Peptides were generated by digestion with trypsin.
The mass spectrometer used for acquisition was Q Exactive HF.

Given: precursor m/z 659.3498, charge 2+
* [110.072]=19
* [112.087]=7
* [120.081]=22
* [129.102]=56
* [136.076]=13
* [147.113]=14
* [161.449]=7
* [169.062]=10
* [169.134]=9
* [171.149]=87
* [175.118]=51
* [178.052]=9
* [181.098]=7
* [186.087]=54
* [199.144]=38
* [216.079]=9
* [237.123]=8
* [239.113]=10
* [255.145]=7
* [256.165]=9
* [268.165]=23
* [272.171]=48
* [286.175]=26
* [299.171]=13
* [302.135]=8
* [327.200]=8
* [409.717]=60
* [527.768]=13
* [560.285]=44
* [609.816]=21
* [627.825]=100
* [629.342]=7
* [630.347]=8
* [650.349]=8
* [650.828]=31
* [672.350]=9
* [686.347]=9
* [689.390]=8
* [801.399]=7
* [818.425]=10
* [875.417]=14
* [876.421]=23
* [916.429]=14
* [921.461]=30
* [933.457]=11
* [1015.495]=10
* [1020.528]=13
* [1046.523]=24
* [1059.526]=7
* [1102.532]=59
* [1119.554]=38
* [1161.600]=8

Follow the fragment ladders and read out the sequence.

With a charge of 2+, the precursor at m/z 659.3498 amounts to 1316.685 Da as a neutral molecule.

We read the y series from the C-terminus, starting from water plus a proton (19.018):
y1 175.118: +156.100 = R
y2 272.171: +97.053 = P
y ion 689.390: +417.219 = a stretch that the mass alone does not identify
y ion 818.425: +129.035 = E
y ion 933.457: +115.032 = D
y ion 1119.554: +186.097 = a gap that fits W, or S + V (order open)
Beyond the last y ion, up to the whole peptide (MH+): 198.14 = maybe V + V

b series, read from the N-terminus, beginning at a proton (1.007):
b2 199.144: +198.137 = maybe V + V
b3 286.175: +87.031 = S
b ion 1046.523: +760.348 = a stretch that the mass alone does not identify
Beyond the last b ion, up to the whole peptide (MH+, less water): 253.16 = a gap that fits P + R (order open)

Given the precursor mass, the b ion at 286.175 and the y ion at 933.457 break bonds that are 99.07 apart: V

From these steps alone: [gap 198.137]SVDE[gap 417.219]PR.

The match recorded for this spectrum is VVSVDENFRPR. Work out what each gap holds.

VV accounts for the 198.137 gap (calc. 198.137).
NFR accounts for the 417.219 gap (calc. 417.212).
The peptide's calculated mass is 1316.684 Da.

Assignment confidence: 99%
Fragment annotation:
  112.087 imm R-NH3
  120.081 imm F
  171.149 a2
  175.118 y1
  199.144 b2
  255.145 y2-NH3
  268.165 b3-H2O
  272.171 y2
  286.175 b3
  302.135 internal SVD
  409.717 y6 2+
  560.285 y9 2+
  609.816 y10 2+
  650.349 parent-H2O 2+
  650.828 parent-NH3 2+
  672.350 y5-NH3
  689.390 y5
  801.399 y6-NH3
  818.425 y6
  916.429 y7-NH3
  933.457 y7
  1015.495 y8-NH3
  1046.523 b9
  1102.532 y9-NH3
  1119.554 y9